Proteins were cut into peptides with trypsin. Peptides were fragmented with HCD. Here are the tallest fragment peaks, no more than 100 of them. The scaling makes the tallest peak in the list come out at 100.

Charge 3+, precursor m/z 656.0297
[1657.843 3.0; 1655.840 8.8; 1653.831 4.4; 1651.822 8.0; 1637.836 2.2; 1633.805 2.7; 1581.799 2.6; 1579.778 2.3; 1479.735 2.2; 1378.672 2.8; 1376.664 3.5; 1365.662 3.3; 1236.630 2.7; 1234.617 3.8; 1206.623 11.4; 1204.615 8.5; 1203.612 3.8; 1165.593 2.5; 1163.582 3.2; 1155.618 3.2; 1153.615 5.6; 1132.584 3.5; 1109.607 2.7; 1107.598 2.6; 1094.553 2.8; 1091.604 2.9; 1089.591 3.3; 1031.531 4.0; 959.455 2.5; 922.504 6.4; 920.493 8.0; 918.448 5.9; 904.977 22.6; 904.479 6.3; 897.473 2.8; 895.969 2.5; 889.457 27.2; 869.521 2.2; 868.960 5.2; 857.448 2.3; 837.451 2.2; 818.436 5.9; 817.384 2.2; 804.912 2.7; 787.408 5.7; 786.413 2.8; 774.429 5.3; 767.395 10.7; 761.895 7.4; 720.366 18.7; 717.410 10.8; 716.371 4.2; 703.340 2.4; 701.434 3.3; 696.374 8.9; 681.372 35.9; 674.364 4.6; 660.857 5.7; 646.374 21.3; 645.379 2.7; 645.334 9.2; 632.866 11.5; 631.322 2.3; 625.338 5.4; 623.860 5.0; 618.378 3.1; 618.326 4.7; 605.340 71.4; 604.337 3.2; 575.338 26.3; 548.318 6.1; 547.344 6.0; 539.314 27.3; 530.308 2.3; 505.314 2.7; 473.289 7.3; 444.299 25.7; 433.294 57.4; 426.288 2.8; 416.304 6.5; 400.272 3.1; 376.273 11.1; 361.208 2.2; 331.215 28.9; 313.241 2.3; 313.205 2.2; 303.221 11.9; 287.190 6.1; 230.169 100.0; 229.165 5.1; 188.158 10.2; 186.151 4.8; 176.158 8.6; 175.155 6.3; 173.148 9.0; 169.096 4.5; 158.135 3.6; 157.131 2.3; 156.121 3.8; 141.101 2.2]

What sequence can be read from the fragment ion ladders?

The precursor's neutral mass is 1965.067 Da, given m/z 656.0297 and charge 3+.

y series | from C-terminus | start H2O + H+ (19.018):
y1 376.273: +357.255 = K(+229.16)
y2 433.294: +57.021 = G
y3 548.318: +115.024 = D
y4 605.340: +57.022 = G
y5 720.366: +115.026 = D
Delta (MH+ - last y): 1245.71 = an unassigned stretch

b-ion ladder, read starting at the N-terminus, from a single proton (1.007):
b1 331.215: +330.208 = T with the terminal +229.16
b2 444.299: +113.084 = L/I
b3 575.338: +131.039 = M
b4 646.374: +71.036 = A
b5 717.410: +71.036 = A
b6 774.429: +57.019 = G
b7 889.457: +115.028 = D

From b 889.457, y 720.366 and the neutral mass: 357.26 = K(+229.16)

The peptide assignment is (+229.16)-TLMAAGDK(+229.16)DGDGK(+229.16), for which the calculated mass is 1965.081 Da. The ladders do not distinguish L from I.

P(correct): 0.99
Fragment assignments: 376.273 = y1 +K(+229.16), 433.294 = y2 +G, 548.318 = y3 +D, 605.340 = y4 +G, 720.366 = y5 +D, 539.314 = y6^2+ +K(+229.16), 625.338 = y8^2+ +GD, 660.857 = y9^2+ +A, 696.374 = y10^2+ +A, 761.895 = y11^2+ +M, 818.436 = y12^2+ +L, 331.215 = b1 +(+229.16)-T, 444.299 = b2 +L, 575.338 = b3 +M, 646.374 = b4 +A, 717.410 = b5 +A, 774.429 = b6 +G, 889.457 = b7 +D, 623.860 = b8^2+ +K(+229.16), 681.372 = b9^2+ +D, 767.395 = b11^2+ +GD, 530.308 = y3-H2O, 703.340 = y5-NH3, 426.288 = b2-H2O, 303.221 = a1, 416.304 = a2, 547.344 = a3, 618.378 = a4, 473.289 = int DK(+229.16), 645.334 = int GDK(+229.16)D, 230.169 = tag ion